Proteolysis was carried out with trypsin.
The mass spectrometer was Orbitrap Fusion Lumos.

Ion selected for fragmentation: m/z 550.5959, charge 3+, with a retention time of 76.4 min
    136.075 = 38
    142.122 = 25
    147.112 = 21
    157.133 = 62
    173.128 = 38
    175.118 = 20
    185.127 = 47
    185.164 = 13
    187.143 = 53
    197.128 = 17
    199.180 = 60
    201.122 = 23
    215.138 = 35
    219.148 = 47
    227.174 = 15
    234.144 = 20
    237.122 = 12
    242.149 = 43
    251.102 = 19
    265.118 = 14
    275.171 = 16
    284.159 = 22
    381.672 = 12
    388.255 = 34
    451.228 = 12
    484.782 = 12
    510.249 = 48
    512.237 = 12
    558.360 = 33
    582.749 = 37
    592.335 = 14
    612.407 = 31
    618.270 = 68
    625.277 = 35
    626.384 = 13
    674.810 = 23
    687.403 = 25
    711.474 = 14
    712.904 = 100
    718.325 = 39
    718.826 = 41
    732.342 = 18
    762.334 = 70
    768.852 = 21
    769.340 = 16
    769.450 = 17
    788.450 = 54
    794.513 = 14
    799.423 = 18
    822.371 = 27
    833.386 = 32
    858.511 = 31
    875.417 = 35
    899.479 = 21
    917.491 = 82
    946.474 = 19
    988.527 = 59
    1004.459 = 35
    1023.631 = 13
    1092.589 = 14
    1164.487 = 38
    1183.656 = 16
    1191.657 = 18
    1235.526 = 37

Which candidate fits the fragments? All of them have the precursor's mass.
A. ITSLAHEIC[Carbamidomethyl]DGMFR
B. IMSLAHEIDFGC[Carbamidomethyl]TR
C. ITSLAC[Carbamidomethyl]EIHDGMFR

C (ITSLAC[Carbamidomethyl]EIHDGMFR). Match counts for b and y ions: 11 for A, 2 for B and 15 for C.

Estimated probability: 0.99
Ion assignments: 175.12: y1; 187.14: a2; 197.13: b2-H2O; 215.14: b2; 284.16: b3-H2O; 381.67: y6²⁺; 510.25: y4; 582.75: y9²⁺; 618.27: y10²⁺; 625.28: y5; 674.81: y11²⁺; 718.33: y12²⁺; 718.83: y12²⁺ M+1; 762.33: y6; 768.85: y13²⁺; 875.42: y7; 1004.46: y8; 1164.49: y9; 1235.53: y10